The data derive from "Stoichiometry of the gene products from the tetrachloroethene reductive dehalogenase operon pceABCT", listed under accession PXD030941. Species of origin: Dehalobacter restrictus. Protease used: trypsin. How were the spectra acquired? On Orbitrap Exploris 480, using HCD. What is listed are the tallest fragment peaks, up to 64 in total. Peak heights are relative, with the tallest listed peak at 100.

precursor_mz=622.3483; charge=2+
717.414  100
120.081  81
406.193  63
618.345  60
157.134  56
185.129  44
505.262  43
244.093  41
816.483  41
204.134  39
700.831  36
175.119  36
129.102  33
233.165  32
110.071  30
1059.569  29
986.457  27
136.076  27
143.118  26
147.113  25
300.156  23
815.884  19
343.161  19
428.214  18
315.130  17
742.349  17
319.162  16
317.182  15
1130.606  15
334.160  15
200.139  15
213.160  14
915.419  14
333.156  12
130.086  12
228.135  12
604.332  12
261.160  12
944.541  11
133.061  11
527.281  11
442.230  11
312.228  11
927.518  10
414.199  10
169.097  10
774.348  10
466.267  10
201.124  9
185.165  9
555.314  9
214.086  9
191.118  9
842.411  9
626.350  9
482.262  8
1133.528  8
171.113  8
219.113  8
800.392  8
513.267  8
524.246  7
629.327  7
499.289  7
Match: LADQVVLVSDGK
Assignment confidence: 0.99
Mods: none
Formula: C54H94N14O19
Calculated mass: 1242.6820 Da
Precursor mass error: +0.1 ppm
Intensity explained: 60%
Backbone bonds with an ion: 11 of 11
Precursor neutral mass: 1242.682 Da
Assigned peaks:
717.414  100 y_7
120.081  81 none
406.193  63 y_4
618.345  60 y_6
157.134  56 a_2
185.129  44 b_2
505.262  43 y_5
244.093  41 int(DQ)
816.483  41 y_8
204.134  39 y_2
700.831  36 none
175.119  36 none
129.102  33 y_1-H2O
233.165  32 none
110.071  30 none
1059.569  29 y_10
986.457  27 none
136.076  27 none
143.118  26 none
147.113  25 y_1
300.156  23 b_3
815.884  19 none
343.161  19 int(DQV)
428.214  18 b_4
315.130  17 int(ADQ)
742.349  17 none
319.162  16 y_3
317.182  15 none
1130.606  15 y_11
334.160  15 none
200.139  15 int(QV-CO)
213.160  14 int(VL)
915.419  14 none
333.156  12 none
130.086  12 y_1-NH3
228.135  12 int(QV)
604.332  12 none
261.160  12 none
944.541  11 y_9
133.061  11 none
527.281  11 b_5
442.230  11 int(DQVV)
312.228  11 int(VVL)
927.518  10 y_9-NH3
414.199  10 int(ADQV)
169.097  10 none
774.348  10 none
466.267  10 none
201.124  9 none
185.165  9 int(VL-CO)
555.314  9 none
214.086  9 none
191.118  9 none
842.411  9 none
626.350  9 b_6
482.262  8 none
1133.528  8 none
171.113  8 none
219.113  8 none
800.392  8 none
513.267  8 none
524.246  7 none
629.327  7 none
499.289  7 a_5